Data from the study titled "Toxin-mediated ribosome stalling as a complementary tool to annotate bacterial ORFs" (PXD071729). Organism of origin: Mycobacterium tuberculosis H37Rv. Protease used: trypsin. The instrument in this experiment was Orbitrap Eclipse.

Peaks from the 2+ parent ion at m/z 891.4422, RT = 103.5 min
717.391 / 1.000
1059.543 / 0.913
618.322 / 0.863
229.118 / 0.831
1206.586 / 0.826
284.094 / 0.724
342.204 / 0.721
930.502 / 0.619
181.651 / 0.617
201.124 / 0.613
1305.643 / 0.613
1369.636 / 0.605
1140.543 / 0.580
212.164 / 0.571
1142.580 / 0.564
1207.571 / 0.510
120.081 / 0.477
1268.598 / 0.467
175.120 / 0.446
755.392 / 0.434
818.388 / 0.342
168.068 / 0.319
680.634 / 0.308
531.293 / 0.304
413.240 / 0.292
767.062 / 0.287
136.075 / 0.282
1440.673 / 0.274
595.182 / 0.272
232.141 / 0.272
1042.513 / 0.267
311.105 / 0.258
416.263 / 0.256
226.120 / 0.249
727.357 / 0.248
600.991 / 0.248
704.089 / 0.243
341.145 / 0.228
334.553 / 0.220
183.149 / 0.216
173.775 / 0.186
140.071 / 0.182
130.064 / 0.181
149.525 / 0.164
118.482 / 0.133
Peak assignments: 175.120 [y1 +R], 232.141 [y2 +G], 416.263 [y4 +AL], 531.293 [y5 +D], 618.322 [y6 +S], 717.391 [y7 +V], 930.502 [y9 +NV], 1059.543 [y10 +E], 1206.586 [y11 +M[Oxidation]], 1369.636 [y12 +Y], 1440.673 [y13 +A], 229.118 [b2 +DL], 342.204 [b3 +L], 413.240 [b4 +A], 1042.513 [y10-NH3], 1142.580 [y11-CH4SO], 1305.643 [y12-CH4SO], 201.124 [a2], 311.105 [int YM[Oxidation]], 136.075 [Imm-Y]
Candidate: DLLAYM[Oxidation]ENVVSDALGR
Match confidence: 0.99
Formula: C76H124N20O27S
Calculated mass: 1780.8666 Da
Mass error: +1.8 ppm
Bonds covered: 12 of 15
Source protein: HTH-type transcriptional regulator MmpR5 (mmpR5, I6Y8F7)
Protein positions: 141-156
Protein's organism: Mycobacterium tuberculosis
Measured neutral mass: 1780.870 Da
Order taken from the database: D1-L2, N8-V9, A13-L14